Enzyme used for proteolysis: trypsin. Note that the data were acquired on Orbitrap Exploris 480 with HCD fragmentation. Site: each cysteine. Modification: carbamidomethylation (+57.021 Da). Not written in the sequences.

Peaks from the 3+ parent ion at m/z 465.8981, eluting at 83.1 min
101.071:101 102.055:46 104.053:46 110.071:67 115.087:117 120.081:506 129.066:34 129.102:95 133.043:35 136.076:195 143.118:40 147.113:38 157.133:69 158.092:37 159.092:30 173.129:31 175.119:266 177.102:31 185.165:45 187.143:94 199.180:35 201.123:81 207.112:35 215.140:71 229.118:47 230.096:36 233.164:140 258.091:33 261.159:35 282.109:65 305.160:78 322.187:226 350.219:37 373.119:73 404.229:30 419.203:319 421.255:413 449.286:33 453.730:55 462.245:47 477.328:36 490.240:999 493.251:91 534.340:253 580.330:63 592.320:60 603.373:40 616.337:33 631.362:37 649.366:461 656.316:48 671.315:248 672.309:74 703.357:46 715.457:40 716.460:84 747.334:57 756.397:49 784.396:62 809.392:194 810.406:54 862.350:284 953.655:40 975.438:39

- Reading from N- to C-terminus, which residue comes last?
  That is arginine (R).

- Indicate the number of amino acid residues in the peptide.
  Number of residues: 11.

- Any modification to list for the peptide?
  No, none.

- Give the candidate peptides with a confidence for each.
  1) RFDAPCDLVFR | 0.99

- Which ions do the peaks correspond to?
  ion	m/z
immonium F	120.081
immonium C(cam)	133.043
y1-NH3+	158.092
y1+	175.119
int DL-CO	201.123
int DL	229.118
int PC-CO	230.096
int PC	258.091
y2-NH3+	305.160
y2+	322.187
int PCD	373.119
y3-NH3+	404.229
b3+	419.203
y3+	421.255
y7++	453.730
a4+	462.245
b4+	490.240
y4+	534.340
y5-H2O+	631.362
y5+	649.366
y6+	809.392
b7+	862.350
b8+	975.438

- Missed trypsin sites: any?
  Yes, 1: after R1.

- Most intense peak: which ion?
  The peak at m/z 490.240 belongs to b4+, i.e. the first 4 residues (RFDA), charge 1+.

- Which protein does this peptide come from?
  Activator of Hsp90 ATPase homologue 1/2-like C-terminal domain-containing protein (RL1213, Q1MK01, Rhizobium johnstonii), residues 19 to 29 (other genes whose proteins hold it: 9).